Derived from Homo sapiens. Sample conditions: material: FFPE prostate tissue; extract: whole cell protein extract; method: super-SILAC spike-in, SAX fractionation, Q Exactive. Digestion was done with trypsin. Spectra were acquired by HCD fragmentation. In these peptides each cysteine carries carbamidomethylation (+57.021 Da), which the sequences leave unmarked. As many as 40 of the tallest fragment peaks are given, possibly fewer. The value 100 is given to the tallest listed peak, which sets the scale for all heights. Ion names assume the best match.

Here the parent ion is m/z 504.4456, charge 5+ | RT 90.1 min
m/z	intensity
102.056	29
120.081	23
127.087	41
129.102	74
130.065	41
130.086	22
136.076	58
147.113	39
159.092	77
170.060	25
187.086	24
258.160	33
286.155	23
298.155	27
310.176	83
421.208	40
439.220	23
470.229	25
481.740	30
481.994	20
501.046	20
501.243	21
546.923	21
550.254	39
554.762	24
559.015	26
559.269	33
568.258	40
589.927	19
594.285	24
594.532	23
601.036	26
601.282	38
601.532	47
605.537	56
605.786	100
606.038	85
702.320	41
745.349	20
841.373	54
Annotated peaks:
  147.113 y(1)
  310.176 y(2)
  439.220 y(3)
  568.258 y(4)
  841.373 y(6)
  702.320 y(16)+++
  286.155 b(2)
  129.102 y(1)-H2O
  130.086 y(1)-NH3
  421.208 y(3)-H2O
  550.254 y(4)-H2O
  258.160 a(2)
  102.056 immonium E
  136.076 immonium Y
  159.092 immonium W
Suggested sequence: VWKDYDRDKDDKISWEEYK
Estimated confidence: 90%
Modifications: none; Formula: C114H164N28O37; Precursor mass error: +4.1 ppm; Share of listed intensity explained: 45%; Bond coverage: 7 of 18; Source protein: Reticulocalbin-1 (RCN1, Q15293); Protein positions: 123-141; Measured neutral mass: 2517.192 Da; Residues the ladder does not order: V1-W2, D4-I13, S14-W15